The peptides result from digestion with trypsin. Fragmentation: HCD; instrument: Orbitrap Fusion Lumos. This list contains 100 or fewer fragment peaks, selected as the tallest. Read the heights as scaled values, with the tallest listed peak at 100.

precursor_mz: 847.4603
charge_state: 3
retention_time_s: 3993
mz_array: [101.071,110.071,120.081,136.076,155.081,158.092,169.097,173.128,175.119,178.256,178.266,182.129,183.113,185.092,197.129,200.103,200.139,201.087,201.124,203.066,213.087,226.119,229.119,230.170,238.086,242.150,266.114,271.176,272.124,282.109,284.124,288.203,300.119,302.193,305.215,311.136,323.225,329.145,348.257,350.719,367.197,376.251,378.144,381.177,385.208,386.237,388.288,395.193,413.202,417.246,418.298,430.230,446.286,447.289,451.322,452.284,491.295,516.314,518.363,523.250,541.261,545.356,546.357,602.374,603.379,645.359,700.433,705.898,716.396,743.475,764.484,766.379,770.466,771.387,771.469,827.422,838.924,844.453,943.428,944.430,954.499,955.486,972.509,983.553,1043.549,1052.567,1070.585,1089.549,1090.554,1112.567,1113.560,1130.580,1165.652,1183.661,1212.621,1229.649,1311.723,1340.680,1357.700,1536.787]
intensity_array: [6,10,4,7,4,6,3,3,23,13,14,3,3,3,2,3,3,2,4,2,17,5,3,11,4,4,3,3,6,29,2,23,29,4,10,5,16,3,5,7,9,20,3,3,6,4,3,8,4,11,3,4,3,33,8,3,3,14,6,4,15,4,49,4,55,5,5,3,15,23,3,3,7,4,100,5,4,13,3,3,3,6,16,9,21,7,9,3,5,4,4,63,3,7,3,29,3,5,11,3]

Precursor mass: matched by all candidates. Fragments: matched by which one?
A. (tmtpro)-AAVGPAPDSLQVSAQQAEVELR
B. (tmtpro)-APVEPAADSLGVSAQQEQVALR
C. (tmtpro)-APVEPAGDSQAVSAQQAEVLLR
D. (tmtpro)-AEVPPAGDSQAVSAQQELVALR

Answer: A ((tmtpro)-AAVGPAPDSLQVSAQQAEVELR). Matches among the b and y ions: 22 for A, 3 for B, 5 for C and 5 for D.

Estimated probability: 99%
Matched peaks:
101.071 immonium Q
155.081 int. GP
158.092 y1-17
169.097 int. PA
173.128 int. SL-28
175.119 y1
183.113 int. SL-18
185.092 int. PD-28
200.103 int. AQ
201.087 int. AE
201.124 int. SL
203.066 int. DS
213.087 int. PD
226.119 int. GPA
229.119 int. EV
242.150 int. LQ
271.176 y2-17
282.109 int. PDS-18
284.124 int. APD
288.203 y2
300.119 int. PDS
305.215 tag ion
311.136 int. QAE-18
329.145 int. QAE
348.257 a1
376.251 b1
381.177 int. PAPD
413.202 int. PDSL
417.246 y3
447.289 b2
516.314 y4
518.363 a3
541.261 int. PDSLQ
546.357 b3
603.379 b4
645.359 y5
700.433 b5
716.396 y6
743.475 a6
771.469 b6
827.422 y7-17
844.453 y7
954.499 y8-18
955.486 y8-17
972.509 y8
983.553 b8
1043.549 y9
1052.567 b9-18
1070.585 b9
1112.567 y10-18
1113.560 y10-17
1130.580 y10
1165.652 b10-18
1183.661 b10
1212.621 y11-17
1229.649 y11
1311.723 b11
1340.680 y12-17
1357.700 y12